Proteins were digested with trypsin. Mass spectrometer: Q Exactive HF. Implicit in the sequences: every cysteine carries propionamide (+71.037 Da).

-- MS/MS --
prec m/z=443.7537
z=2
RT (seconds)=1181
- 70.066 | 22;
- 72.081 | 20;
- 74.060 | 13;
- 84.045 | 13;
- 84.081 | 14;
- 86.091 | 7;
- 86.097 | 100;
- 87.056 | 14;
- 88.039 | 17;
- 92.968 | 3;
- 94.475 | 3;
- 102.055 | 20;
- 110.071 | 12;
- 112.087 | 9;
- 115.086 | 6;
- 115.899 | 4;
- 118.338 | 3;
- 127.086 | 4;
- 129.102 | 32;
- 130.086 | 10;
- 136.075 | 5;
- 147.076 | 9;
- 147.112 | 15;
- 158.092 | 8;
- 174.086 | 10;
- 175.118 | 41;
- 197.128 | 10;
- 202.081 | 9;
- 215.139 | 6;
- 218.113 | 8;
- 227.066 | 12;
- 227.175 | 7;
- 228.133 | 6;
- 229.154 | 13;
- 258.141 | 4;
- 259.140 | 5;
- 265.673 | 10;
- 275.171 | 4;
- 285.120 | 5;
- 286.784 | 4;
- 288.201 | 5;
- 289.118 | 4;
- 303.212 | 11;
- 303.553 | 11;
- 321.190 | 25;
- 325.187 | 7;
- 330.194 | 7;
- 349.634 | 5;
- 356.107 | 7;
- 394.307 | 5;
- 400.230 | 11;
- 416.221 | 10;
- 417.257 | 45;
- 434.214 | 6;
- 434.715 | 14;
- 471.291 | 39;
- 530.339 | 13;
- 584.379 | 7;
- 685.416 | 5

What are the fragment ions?
147.11 = y1, 275.17 = y2, 471.29 = y4, 584.38 = y5, 685.42 = y6, 202.08 = b2, 416.22 = b4, 129.10 = y1-H2O, 130.09 = y1-NH3, 258.14 = y2-NH3, 285.12 = b3-H2O, 87.06 = a1, 174.09 = a2, 325.19 = int(PVQ), 70.07 = imm(P), 72.08 = imm(V), 74.06 = imm(T), 84.05 = imm(Q-NH3), 84.08 = imm(K-NH3), 86.10 = imm(L/I)

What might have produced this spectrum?
NSTIPVQK [99%]